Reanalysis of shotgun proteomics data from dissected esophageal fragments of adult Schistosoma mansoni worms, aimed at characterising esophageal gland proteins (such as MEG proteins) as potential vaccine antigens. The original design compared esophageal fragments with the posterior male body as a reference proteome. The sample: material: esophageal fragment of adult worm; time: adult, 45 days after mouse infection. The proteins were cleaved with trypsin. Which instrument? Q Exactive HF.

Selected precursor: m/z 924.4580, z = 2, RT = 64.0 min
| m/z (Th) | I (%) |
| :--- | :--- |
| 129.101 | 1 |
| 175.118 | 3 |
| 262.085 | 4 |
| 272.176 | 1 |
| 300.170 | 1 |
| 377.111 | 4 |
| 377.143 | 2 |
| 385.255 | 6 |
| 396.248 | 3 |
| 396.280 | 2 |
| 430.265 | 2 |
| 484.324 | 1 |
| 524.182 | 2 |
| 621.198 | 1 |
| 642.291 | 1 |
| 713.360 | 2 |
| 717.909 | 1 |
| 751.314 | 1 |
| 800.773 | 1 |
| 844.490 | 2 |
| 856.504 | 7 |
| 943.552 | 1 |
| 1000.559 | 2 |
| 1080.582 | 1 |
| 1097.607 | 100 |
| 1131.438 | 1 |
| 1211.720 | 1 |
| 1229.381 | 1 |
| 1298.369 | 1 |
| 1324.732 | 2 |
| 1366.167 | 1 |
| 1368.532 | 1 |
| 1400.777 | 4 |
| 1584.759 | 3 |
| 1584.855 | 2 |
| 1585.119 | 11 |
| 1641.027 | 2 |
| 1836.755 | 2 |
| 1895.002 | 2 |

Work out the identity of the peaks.
| m/z | ion |
|---|---|
| 175.118 | y(1) |
| 385.255 | y(3) |
| 484.324 | y(4) |
| 856.504 | y(7) |
| 1000.559 | y(9) |
| 1097.607 | y(10) |
| 1324.732 | y(12) |
| 377.143 | b(3) |
| 524.182 | b(4) |
| 751.314 | b(6) |
| 1080.582 | y(10)-NH3 |
| 621.198 | b(5)-NH3 |
| 262.085 | M[Oxidation]N internal |
| 377.111 | NDM[Oxidation] internal |

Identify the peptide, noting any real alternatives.
FNDM[Oxidation]NIPGSPFQVPIR - 99%

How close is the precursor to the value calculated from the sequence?
Calculated m/z 924.4591 implies an error of -1.2 ppm.

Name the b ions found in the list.
b3, b4 and b6.

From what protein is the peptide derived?
Filamin (A0A5K4E8T7), residues 1416 to 1431 (other genes whose proteins hold it: 5).

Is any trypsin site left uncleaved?
Missed cleavages: none.